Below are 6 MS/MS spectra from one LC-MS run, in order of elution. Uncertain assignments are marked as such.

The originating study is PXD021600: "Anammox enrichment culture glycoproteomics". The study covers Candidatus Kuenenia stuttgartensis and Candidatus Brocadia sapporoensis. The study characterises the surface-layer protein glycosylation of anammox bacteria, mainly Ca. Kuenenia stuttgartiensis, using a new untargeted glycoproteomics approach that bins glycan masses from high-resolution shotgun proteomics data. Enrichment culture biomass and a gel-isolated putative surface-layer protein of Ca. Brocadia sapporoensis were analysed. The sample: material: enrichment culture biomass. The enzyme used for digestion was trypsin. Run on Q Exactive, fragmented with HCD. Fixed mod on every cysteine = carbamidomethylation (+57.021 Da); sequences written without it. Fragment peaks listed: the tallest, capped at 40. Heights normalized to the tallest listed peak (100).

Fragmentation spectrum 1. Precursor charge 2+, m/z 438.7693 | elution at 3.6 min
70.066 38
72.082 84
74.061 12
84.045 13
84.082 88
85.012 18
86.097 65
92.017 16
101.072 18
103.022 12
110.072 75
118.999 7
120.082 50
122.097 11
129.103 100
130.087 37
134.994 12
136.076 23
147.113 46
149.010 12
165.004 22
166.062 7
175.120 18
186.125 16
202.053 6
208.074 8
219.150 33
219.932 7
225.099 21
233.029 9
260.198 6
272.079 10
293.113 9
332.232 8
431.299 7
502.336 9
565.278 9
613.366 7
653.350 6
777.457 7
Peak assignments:
| m/z | ion |
|---|---|
| 129.103 | y1-18 |
| 84.082 | imm K-17 |
| 72.082 | imm V |
| 120.082 | imm F |
| 147.113 | y1 |
| 130.087 | y1-17 |
| 219.150 | a2 |
| 101.072 | imm Q |
| 84.045 | imm Q-17 |
| 502.336 | y5 |
| 332.232 | y3 |
| 613.366 | y6-17 |
| 777.457 | y7 |
| 431.299 | y4 |
What it could be:
1. VFQAVGKK, probability 90%
PTMs: none
Matched intensity: 53%
Protein's organism: Kuenenia stuttgartiensis
Stretches of unproven order: F2-Q3, G6-K7

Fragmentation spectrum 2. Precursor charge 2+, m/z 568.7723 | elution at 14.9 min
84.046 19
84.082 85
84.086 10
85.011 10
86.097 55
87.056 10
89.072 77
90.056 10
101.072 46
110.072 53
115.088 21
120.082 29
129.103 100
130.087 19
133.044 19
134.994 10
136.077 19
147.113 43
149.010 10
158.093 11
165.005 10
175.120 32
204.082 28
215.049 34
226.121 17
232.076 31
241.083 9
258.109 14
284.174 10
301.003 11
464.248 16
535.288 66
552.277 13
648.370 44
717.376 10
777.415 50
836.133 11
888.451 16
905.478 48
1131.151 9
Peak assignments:
| m/z | ion |
|---|---|
| 535.288 | y5 |
| 86.097 | imm L/I |
| 777.415 | y7 |
| 905.478 | y8 |
| 101.072 | imm Q |
| 648.370 | y6 |
| 175.120 | y1 |
| 232.076 | b2 |
| 204.082 | a2 |
| 84.046 | imm E-18 |
| 133.044 | imm C(cam) |
| 888.451 | y8-17 |
| 464.248 | y4 |
| 158.093 | y1-17 |
What it could be:
1. ACQEIASTTR, probability 98%
PTMs: only the fixed ones
Matched intensity: 42%
Protein's organism: Kuenenia stuttgartiensis
Stretches of unproven order: A1-C2, S7-T9

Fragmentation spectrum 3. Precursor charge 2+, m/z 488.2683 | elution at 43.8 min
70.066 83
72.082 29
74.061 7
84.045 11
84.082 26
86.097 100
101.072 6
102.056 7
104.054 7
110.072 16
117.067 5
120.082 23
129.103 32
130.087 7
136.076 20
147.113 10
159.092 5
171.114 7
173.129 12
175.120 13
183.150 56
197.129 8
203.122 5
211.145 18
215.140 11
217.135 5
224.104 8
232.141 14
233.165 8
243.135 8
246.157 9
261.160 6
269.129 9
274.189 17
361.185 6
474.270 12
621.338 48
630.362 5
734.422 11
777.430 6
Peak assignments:
| m/z | ion |
|---|---|
| 86.097 | imm L/I |
| 70.066 | imm P |
| 183.150 | internal PI-28 |
| 621.338 | y5 |
| 120.082 | imm F |
| 211.145 | internal PI |
| 232.141 | y2 |
| 175.120 | y1 |
| 474.270 | y4 |
| 734.422 | y6 |
| 84.045 | imm E-18 |
| 215.140 | internal IE-28 |
| 224.104 | b3-18 |
| 233.165 | internal IF-28 |
| 243.135 | internal IE |
| 102.056 | imm E |
| 261.160 | internal IF |
| 361.185 | y3 |
| 117.067 | a2 |
What it could be:
1. GSPIFIEGR, probability 98%
PTMs: none
Matched intensity: 64%
Protein's organism: Kuenenia stuttgartiensis
Stretches of unproven order: G1-P3

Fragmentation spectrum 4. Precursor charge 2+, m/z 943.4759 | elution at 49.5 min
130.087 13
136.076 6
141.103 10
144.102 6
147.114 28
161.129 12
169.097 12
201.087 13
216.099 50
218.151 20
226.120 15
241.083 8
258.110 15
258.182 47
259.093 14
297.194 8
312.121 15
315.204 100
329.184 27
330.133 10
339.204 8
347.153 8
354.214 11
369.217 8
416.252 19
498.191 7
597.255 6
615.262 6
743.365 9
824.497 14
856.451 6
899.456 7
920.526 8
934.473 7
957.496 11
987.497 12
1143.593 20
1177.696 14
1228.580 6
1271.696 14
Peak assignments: none made
What it could be: unknown

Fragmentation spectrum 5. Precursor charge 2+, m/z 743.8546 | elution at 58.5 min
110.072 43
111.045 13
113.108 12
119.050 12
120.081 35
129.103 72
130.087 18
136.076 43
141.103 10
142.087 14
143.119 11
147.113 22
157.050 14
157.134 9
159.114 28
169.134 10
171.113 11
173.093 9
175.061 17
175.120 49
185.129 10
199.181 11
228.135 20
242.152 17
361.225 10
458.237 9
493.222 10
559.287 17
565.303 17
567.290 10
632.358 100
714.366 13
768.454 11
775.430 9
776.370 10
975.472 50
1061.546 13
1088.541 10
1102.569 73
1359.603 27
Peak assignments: none made
What it could be: unassigned

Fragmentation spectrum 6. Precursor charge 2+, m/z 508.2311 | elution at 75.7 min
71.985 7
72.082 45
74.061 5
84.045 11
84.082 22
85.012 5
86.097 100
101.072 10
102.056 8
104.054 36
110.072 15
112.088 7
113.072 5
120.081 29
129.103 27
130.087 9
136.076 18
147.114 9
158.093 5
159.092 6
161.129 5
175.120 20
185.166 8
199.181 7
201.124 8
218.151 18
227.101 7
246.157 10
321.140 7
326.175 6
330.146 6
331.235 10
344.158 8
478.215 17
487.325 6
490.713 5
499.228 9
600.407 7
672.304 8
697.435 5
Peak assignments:
| m/z | ion |
|---|---|
| 104.054 | imm M |
| 120.081 | imm F |
| 175.120 | y1 |
| 84.045 | imm E-18 |
| 499.228 | precursor-18^2 |
| 102.056 | imm E |
| 112.088 | imm R-17 |
| 158.093 | y1-17 |
| 74.061 | a1 |
What it could be:
1. TSFETMSGR, probability 30%